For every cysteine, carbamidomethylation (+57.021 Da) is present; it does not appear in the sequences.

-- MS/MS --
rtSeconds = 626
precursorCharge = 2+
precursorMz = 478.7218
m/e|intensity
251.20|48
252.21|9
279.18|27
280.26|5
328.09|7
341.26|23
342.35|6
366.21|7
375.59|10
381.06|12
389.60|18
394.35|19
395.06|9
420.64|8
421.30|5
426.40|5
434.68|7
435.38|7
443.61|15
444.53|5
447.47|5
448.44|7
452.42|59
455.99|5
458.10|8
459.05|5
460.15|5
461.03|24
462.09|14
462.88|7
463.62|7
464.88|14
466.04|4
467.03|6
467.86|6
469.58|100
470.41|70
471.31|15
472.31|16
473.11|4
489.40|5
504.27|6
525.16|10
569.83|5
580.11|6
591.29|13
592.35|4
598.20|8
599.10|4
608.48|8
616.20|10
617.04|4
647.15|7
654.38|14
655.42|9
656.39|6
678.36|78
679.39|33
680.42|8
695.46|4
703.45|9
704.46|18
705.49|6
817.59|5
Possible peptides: {"DYSSYPPK": "high"}
Formula: C44H61N9O15; Theoretical neutral mass: 955.4287 Da; Source protein: cytochrome-b5 reductase (LINJ_22_0590, A4HZV5); Position in protein: 261-268; Organism: Leishmania infantum; Observed mass: 955.429 Da; Residues whose order the peaks leave open: D1-Y2, P6-K8
Assignments: 341.26 y3; 504.27 y4; 591.29 y5; 678.36 y6; 279.18 b2; 366.21 b3; 616.20 b5; 598.20 b5-H2O; 251.20 a2; 469.58 precursor-H2O++; 592.35 y5 isotope; 599.10 b5-H2O isotope; 617.04 b5 isotope; 679.39 y6 isotope

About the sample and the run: Derived from Leishmania infantum. Sample conditions: material: promastigote cells; genotype: 3xmyc-mCherry::CUL1 tagged; treatment: anti-myc pull-down, bait CUL1; extract: anti-myc immunoprecipitate, on-bead tryptic digest. Digest: trypsin. Peptides were fragmented with CID and the spectra were recorded on LTQ Orbitrap Velos. Fragments were measured at unit resolution, so match them within 0.5 m/z.